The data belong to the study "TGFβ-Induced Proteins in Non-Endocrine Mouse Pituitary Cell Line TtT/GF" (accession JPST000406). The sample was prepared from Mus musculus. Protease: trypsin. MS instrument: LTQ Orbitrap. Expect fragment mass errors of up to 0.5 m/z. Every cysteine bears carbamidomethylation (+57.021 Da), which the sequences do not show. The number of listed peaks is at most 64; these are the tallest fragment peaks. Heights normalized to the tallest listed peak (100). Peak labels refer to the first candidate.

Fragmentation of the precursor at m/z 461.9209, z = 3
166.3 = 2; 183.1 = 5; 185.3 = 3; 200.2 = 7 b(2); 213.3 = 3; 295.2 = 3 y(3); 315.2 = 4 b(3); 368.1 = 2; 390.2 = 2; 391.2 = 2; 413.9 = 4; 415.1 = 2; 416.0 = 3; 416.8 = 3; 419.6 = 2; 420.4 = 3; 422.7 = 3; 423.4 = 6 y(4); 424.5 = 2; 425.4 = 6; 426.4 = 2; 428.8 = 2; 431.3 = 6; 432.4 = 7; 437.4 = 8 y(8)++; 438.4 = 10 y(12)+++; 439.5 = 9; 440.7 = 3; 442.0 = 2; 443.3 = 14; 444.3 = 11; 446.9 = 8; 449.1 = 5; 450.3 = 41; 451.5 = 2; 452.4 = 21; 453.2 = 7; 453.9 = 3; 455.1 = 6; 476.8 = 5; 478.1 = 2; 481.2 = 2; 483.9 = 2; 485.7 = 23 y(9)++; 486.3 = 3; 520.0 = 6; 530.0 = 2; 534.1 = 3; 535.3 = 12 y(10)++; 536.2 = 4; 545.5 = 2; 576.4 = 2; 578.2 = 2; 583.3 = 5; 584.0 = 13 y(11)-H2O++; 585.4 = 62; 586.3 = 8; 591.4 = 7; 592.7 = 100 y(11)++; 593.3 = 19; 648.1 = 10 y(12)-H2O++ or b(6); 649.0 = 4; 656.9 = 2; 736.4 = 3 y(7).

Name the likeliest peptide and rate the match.
AQDVPHSLLQGGR(+6)
Confidence in the match: very high

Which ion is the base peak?
The peak at m/z 592.7 belongs to y(11)++, i.e. the last 11 residues (DVPHSLLQGGR), charge 2+.